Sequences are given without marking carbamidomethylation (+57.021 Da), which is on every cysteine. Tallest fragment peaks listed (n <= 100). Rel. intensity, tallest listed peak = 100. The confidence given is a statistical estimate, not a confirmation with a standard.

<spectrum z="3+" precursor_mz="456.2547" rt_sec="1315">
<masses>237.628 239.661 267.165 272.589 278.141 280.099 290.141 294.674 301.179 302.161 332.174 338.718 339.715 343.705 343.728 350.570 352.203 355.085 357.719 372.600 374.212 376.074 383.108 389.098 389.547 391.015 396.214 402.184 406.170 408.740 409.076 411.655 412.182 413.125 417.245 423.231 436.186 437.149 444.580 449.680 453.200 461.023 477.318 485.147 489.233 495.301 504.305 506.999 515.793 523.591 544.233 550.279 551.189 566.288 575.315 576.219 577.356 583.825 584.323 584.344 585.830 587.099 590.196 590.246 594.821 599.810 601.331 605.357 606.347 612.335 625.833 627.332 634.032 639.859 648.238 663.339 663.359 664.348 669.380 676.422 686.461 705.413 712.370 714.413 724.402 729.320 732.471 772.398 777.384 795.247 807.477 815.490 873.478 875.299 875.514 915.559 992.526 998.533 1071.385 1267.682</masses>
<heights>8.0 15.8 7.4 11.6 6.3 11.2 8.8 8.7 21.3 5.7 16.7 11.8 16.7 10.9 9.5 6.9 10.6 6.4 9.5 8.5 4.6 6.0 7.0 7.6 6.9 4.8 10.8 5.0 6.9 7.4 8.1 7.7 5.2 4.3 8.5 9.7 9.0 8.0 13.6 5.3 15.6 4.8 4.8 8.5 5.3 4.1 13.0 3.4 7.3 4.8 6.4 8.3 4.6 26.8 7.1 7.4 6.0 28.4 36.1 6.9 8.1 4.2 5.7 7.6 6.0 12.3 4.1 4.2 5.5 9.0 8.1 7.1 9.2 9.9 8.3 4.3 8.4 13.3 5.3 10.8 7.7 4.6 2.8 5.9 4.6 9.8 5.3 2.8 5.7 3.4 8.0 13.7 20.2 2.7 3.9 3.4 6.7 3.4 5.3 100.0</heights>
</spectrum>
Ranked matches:
* VTHRPLPLYDR: 0.98
Modifications: none | Formula: C62H99N19O16 | Calculated mass: 1365.7517 Da | Explained intensity: 32% | Bonds covered: 7 of 10 | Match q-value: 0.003 | Organism: Caulobacter vibrioides | Precursor neutral mass: 1365.742 Da | Specificity: one end was not made by the enzyme | Order not fixed by the main ion series: H3-R4, P5-L6, D10-R11
Fragment annotation:
y10 1267.682
y9++ isotope 584.323
y9++ 583.825
y4 566.288
y7 873.478
y5++ 332.174
y3 453.200
b6-H2O++ 343.705
y10+++ 423.231
y2 290.141
y10-NH3++ 625.833
y9-NH3++ 575.315
y9+++ 389.547
internal PLYD 489.233
y5 663.339

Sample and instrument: This sample is of Caulobacter vibrioides NA1000 origin. Recorded for this sample: strain: NA1000; medium: PYE. Digestion of the proteins employed trypsin. Mass spectrometer used: timsTOF Pro.